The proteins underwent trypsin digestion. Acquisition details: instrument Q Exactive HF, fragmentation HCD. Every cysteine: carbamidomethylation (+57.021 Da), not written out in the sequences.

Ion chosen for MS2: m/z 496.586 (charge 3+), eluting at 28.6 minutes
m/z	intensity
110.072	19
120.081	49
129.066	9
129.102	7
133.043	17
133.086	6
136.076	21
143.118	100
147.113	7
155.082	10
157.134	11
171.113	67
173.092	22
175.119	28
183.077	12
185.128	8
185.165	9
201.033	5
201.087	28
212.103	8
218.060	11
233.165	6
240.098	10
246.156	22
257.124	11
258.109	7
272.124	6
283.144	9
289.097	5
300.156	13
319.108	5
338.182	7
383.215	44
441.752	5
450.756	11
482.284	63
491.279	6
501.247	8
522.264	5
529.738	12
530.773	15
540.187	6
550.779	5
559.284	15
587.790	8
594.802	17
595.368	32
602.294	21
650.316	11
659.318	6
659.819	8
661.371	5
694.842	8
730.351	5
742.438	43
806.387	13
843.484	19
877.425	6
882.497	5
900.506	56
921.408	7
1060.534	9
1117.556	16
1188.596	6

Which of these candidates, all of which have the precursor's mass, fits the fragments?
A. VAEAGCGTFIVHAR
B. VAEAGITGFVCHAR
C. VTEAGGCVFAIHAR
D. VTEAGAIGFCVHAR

VAEAGCGTFIVHAR, labeled A. Matching b and y ions: 19 for A, 14 for B, 5 for C and 5 for D.

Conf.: 99%
Peak annotations:
y1 175.119
y2 246.156
y3 383.215
y4 482.284
y5 595.368
y6 742.438
y7 843.484
y8 900.506
y8++ 450.756
y9 1060.534
y9++ 530.773
y10 1117.556
y10++ 559.284
y11 1188.596
y11++ 594.802
y12++ 659.318
y13++ 694.842
b2 171.113
b3 300.156
y8-H2O 882.497
y8-H2O++ 441.752
y9-NH3++ 522.264
y12-H2O++ 650.316
a2 143.118
AG internal 129.066
AE-CO internal 173.092
AE-H2O internal 183.077
AE internal 201.087
GC internal 218.060
EAG-H2O internal 240.098
EAG internal 258.109
AEA internal 272.124
AGC internal 289.097
CGT internal 319.108
immonium H 110.072
immonium F 120.081
immonium C(cam) 133.043
y12++ iso1 659.819